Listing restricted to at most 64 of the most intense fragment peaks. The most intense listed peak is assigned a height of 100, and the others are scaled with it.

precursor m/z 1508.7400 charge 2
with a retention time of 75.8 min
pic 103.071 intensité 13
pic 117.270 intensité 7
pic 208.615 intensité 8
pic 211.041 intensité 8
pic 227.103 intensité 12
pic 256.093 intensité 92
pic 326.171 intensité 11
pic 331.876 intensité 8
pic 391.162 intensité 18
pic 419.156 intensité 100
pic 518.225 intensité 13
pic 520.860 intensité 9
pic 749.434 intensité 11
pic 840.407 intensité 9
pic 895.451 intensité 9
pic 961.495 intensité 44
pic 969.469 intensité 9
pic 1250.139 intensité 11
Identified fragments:
749.43 y6
961.50 y8
1250.14 y22++
256.09 b2
419.16 b3
518.23 b4
391.16 a3
227.10 int. PE
326.17 int. VPE
Peptide candidates:
1. (+26)-DNYVPEVSALDQEIIEVDPDTKEMLK	very low, 35%

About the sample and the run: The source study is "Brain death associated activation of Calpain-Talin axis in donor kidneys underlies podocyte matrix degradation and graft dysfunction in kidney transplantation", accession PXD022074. Sample species: Homo sapiens. Sample conditions: run type: fraction series; material: kidney cortex biopsy, pooled; fraction: gel slice 21. For digestion, trypsin was used. MS used: Q Exactive HF.